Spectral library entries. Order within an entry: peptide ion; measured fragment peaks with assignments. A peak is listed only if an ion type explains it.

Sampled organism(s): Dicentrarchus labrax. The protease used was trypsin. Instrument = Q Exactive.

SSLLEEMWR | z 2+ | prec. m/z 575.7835
84.045 | 79 "imm(E-H2O)"
86.097 | 999 "imm(L/I)"
102.055 | 54 "imm(E)"
147.076 | 83 "a2"
157.061 | 35 "b2-H2O"
159.092 | 57 "imm(W)"
173.128 | 52 "internal SL-CO"
175.071 | 81 "b2"
175.119 | 130 "y1"
199.180 | 79 "internal LL-CO"
201.123 | 33 "internal SL"
215.139 | 37 "internal LE-CO"
227.175 | 33 "internal LL"
243.134 | 45 "internal LE"
270.145 | 252 "b3-H2O"
288.155 | 86 "b3"
344.171 | 46 "y2-NH3"
361.198 | 58 "y2"
372.176 | 23 "internal LEE"
492.239 | 122 "y3"
621.281 | 200 "y4"
732.310 | 51 "y5-H2O"
750.323 | 372 "y5"
863.406 | 230 "y6"
976.487 | 43 "y7"
Estimated probability: 99%

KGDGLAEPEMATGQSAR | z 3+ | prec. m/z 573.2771
158.092 | 94 "y1-NH3"
171.113 | 132 "internal GL"
175.119 | 279 "y1"
199.108 | 119 "internal EP-CO"
227.103 | 269 "internal EP"
242.150 | 153 "internal GLA"
333.187 | 133 "y3"
357.176 | 109 "internal DGLA"
453.244 | 103 "b5-H2O"
461.246 | 108 "y4"
515.245 | 120 "y10-H2O++"
518.268 | 728 "y5"
542.294 | 204 "b6"
619.315 | 999 "y6"
643.343 | 84 "a7"
653.325 | 134 "b7-H2O"
671.335 | 729 "b7"
690.353 | 624 "y7"
803.377 | 85 "y8-H2O"
821.393 | 372 "y8"
869.432 | 86 "a9"
897.432 | 873 "b9"
932.428 | 98 "y9-H2O"
1099.510 | 117 "b11"
Estimated probability: 99%

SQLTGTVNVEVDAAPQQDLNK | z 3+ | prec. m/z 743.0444
183.112 | 102 "internal TV-H2O"
201.123 | 171 "internal TV"
214.119 | 88 "internal VN"
216.098 | 500 "b2"
226.119 | 209 "internal PQ"
228.134 | 156 "internal LN"
229.118 | 163 "internal VE"
421.721 | 288 "y7++"
430.230 | 99 "b4"
469.204 | 213 "internal PQQD"
489.266 | 129 "y4"
617.325 | 96 "y5"
669.354 | 98 "b7-H2O"
745.383 | 135 "y6"
801.408 | 122 "b8"
842.435 | 999 "y7"
900.481 | 103 "b9"
913.471 | 166 "y8"
1099.534 | 210 "y10"
1128.583 | 170 "b11"
Estimated probability: 99%

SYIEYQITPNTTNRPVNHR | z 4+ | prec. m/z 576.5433
175.119 | 357 "y1"
186.124 | 235 "internal VN-CO"
212.103 | 86 "internal PN"
214.119 | 88 "internal VN"
215.139 | 125 "internal IT"
223.108 | 868 "a2"
243.134 | 184 "internal IE"
251.103 | 313 "b2"
292.129 | 177 "internal YQ"
364.186 | 109 "b3"
403.161 | 72 "internal EYQ-H2O"
406.196 | 66 "internal YIE"
421.172 | 70 "internal EYQ"
435.897 | 79 "y11+++"
493.230 | 136 "b4"
534.254 | 70 "internal IEYQ"
547.795 | 123 "y9++"
596.305 | 89 "y10-NH3++"
604.815 | 158 "y10++"
622.341 | 194 "y5"
644.832 | 118 "y11-NH3++"
653.342 | 999 "y11++"
703.865 | 247 "y12++"
760.408 | 136 "y13++"
784.352 | 68 "b6"
Estimated probability: 99%

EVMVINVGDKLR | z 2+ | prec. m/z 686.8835
102.055 | 79 "a1"
104.053 | 345 "imm(M)"
175.119 | 318 "y1"
201.123 | 699 "a2"
203.121 | 242 "internal VM-CO"
211.108 | 127 "b2-H2O"
228.134 | 72 "internal IN"
229.118 | 790 "b2"
231.116 | 217 "internal VM"
342.148 | 297 "b3-H2O"
360.158 | 651 "b3"
416.297 | 350 "y3"
431.231 | 70 "a4"
441.216 | 141 "b4-H2O"
457.775 | 66 "y8++"
459.227 | 218 "b4"
572.828 | 116 "y10++"
588.346 | 463 "y5"
784.431 | 156 "y7-NH3"
801.456 | 935 "y7"
897.512 | 125 "y8-NH3"
914.540 | 999 "y8"
1013.610 | 367 "y9"
1144.647 | 296 "y10"
Estimated probability: 99%